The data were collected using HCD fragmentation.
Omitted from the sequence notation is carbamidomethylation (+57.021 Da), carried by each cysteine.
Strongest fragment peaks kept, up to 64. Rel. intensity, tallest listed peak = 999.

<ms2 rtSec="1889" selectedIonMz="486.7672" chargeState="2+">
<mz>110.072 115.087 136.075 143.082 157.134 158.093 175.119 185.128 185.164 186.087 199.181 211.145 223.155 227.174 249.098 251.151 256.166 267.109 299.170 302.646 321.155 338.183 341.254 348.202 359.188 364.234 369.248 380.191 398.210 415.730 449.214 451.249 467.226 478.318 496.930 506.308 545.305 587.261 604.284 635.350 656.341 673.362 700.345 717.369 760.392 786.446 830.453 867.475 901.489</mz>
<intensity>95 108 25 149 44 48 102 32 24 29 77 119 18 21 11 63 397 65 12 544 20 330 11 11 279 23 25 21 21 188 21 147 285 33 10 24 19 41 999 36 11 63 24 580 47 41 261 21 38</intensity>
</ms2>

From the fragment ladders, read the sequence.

Precursor record: m/z 486.7672 | charge 2+ | neutral mass 971.520 Da.

y series, C-terminal end first, starting from the mass of water plus a proton (19.018):
y1 175.119: +156.101 = R
y2 338.183: +163.064 = Y
y3 467.226: +129.043 = E
y4 604.284: +137.058 = H
y5 717.369: +113.085 = L/I
y6 830.453: +113.084 = L/I
y7 901.489: +71.036 = A
Gap between the last y ion and the whole peptide (MH+): 71.04 = A

Beginning at a proton (1.007), read the b ions from the N-terminus:
b2 143.082: +142.075 = tentatively A + A
b3 256.166: +113.084 = L/I
b4 369.248: +113.082 = L/I
b5 506.308: +137.060 = H
b6 635.350: +129.042 = E
From the final b ion to the full peptide (MH+, water subtracted): 319.17 = a gap that could be R + Y

Matched to AALLHEYR, 971.519 Da calc. Telling L from I takes more than these masses.

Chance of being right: 0.99
Annotated peaks: immonium H 110.072 | a2 115.087 | immonium Y 136.075 | b2 143.082 | AL-CO internal 157.134 | y1-NH3 158.093 | y1 175.119 | AL internal 185.128 | LL-CO internal 199.181 | LH-CO internal 223.155 | LL internal 227.174 | HE-H2O internal 249.098 | LH internal 251.151 | b3 256.166 | HE internal 267.109 | y4 2+ 302.646 | y2-NH3 321.155 | y2 338.183 | a4 341.254 | y5 2+ 359.188 | LLH internal 364.234 | b4 369.248 | LHE internal 380.191 | y6 2+ 415.730 | y3-H2O 449.214 | y7 2+ 451.249 | y3 467.226 | a5 478.318 | b5 506.308 | y4-NH3 587.261 | y4 604.284 | b6 635.350 | y5-NH3 700.345 | y5 717.369 | y6 830.453 | y7 901.489